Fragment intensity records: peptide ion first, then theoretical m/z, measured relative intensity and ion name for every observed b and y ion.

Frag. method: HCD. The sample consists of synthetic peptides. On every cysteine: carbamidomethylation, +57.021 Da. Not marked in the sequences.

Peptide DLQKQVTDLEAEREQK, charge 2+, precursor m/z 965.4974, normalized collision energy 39
	147.113[13.0] "y1+"
	229.118[56.0] "b2+"
	275.171[5.0] "y2+"
	357.177[25.0] "b3+"
	485.272[10.0] "b4+"
	560.315[26.0] "y4+"
	613.330[28.0] "b5+"
	689.358[11.0] "y5+"
	712.399[6.0] "b6+"
	760.395[41.0] "y6+"
	889.437[21.0] "y7+"
	1002.521[100.0] "y8+"
	1117.548[26.0] "y9+"
	1218.596[76.0] "y10+"
	1317.664[76.0] "y11+"
	1445.723[46.0] "y12+"
	1573.818[15.0] "y13+"

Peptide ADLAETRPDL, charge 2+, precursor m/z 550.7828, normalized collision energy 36
	187.071[16.0] "b2+"
	300.155[21.0] "b3+"
	344.182[16.0] "y3+"
	371.193[3.0] "b4+"
	500.283[8.0] "y4+"
	601.330[57.0] "y5+"
	730.373[72.0] "y6+"
	757.384[5.0] "b7+"
	801.410[100.0] "y7+"
	914.494[19.0] "y8+"
	1029.521[5.0] "y9+"

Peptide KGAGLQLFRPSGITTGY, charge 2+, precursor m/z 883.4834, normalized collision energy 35
	182.081[85.7] "y1+"
	186.124[38.1] "b2+"
	239.103[100.0] "y2+"
	257.161[57.2] "b3+"
	314.182[38.1] "b4+"
	340.150[42.9] "y3+"
	427.266[81.0] "b5+"
	441.198[23.8] "y4+"
	486.293[9.5] "b9++"
	555.325[33.3] "b6+"
	578.335[9.5] "b11++"
	606.846[52.4] "b12++"
	663.388[66.7] "b13++"
	668.409[38.1] "b7+"
	713.912[71.4] "b14++"
	764.436[42.9] "b15++"
	792.946[38.1] "b16++"
	795.388[47.6] "y8+"
	815.477[19.0] "b8+"
	951.489[47.6] "y9+"
	971.578[42.9] "b9+"
	1098.558[85.7] "y10+"
	1155.663[4.8] "b11+"
	1211.642[85.7] "y11+"
	1212.685[38.1] "b12+"
	1325.769[19.0] "b13+"
	1339.700[76.2] "y12+"
	1426.817[4.8] "b14+"
	1452.785[14.3] "y13+"
	1509.806[19.0] "y14+"
	1637.865[9.5] "y16+"

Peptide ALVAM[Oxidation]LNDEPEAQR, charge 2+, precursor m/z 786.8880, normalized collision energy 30
	175.119[16.0] "y1+"
	185.128[63.0] "b2+"
	284.197[48.0] "b3+"
	303.178[12.0] "y2+"
	355.234[22.0] "b4+"
	374.215[19.0] "y3+"
	502.269[27.0] "b5+"
	503.257[7.0] "y4+"
	600.310[99.0] "y5+"
	609.775[11.0] "y10++"
	615.353[7.0] "b6+"
	645.293[9.0] "y11++"
	694.827[10.0] "y12++"
	729.353[46.0] "y6+"
	844.380[44.0] "y7+"
	958.422[100.0] "y8+"
	1071.506[84.0] "y9+"
	1218.542[34.0] "y10+"
	1289.579[32.0] "y11+"
	1388.647[5.0] "y12+"

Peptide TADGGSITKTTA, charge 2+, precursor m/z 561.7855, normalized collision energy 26
	173.092[72.0] "b2+"
	191.103[21.0] "y2+"
	288.119[28.0] "b3+"
	292.150[7.0] "y3+"
	345.140[6.0] "b4+"
	402.162[4.0] "b5+"
	416.214[5.0] "b9++"
	418.230[1.0] "y9++"
	420.245[14.0] "y4+"
	466.738[12.0] "b10++"
	475.743[4.0] "y10++"
	489.194[5.0] "b6+"
	511.262[3.0] "y11++"
	517.262[8.0] "b11++"
	521.293[33.0] "y5+"
	602.278[5.0] "b7+"
	634.377[17.0] "y6+"
	703.326[3.0] "b8+"
	721.409[15.0] "y7+"
	778.430[17.0] "y8+"
	831.421[10.0] "b9+"
	835.452[39.0] "y9+"
	932.468[32.0] "b10+"
	950.479[100.0] "y10+"
	1021.516[6.0] "y11+"
	1033.516[3.0] "b11+"

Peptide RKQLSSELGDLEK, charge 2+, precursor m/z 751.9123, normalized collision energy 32
	147.113[51.9] "y1+"
	276.155[37.0] "y2+"
	389.239[40.7] "y3+"
	415.230[7.4] "b7++"
	471.772[7.4] "b8++"
	504.266[7.4] "y4+"
	526.346[7.4] "b4+"
	557.796[92.6] "b10++"
	561.288[18.5] "y5+"
	613.378[3.7] "b5+"
	614.338[11.1] "b11++"
	674.372[14.8] "y6+"
	678.859[22.2] "b12++"
	829.453[33.3] "b7+"
	942.537[14.8] "b8+"
	977.479[3.7] "y9+"
	999.558[11.1] "b9+"
	1114.585[100.0] "b10+"
	1227.669[25.9] "b11+"
	1356.712[33.3] "b12+"

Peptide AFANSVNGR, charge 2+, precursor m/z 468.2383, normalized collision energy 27
	219.113[60.0] "b2+"
	232.140[4.0] "y2+"
	290.150[12.0] "b3+"
	323.667[2.0] "y6++"
	346.183[17.0] "y3+"
	359.186[4.0] "y7++"
	404.193[2.0] "b4+"
	432.720[6.0] "y8++"
	445.252[17.0] "y4+"
	491.225[2.0] "b5+"
	532.284[29.0] "y5+"
	646.327[51.0] "y6+"
	717.364[100.0] "y7+"
	864.432[2.0] "y8+"

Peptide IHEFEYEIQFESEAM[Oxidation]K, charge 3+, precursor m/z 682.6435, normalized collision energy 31
	147.113[6.0] "y1+"
	251.150[12.0] "b2+"
	294.148[14.0] "y2+"
	365.185[16.0] "y3+"
	380.193[19.0] "b3+"
	429.189[5.0] "y7++"
	474.709[5.0] "b7++"
	494.228[7.0] "y4+"
	527.261[9.0] "b4+"
	581.260[40.0] "y5+"
	656.304[39.0] "b5+"
	710.303[28.0] "y6+"
	819.367[39.0] "b6+"
	857.371[59.0] "y7+"
	948.410[100.0] "b7+"
	950.409[7.0] "b15++"
	985.430[19.0] "y8+"
	1061.494[20.0] "b8+"
	1098.514[2.0] "y9+"
	1189.552[8.0] "b9+"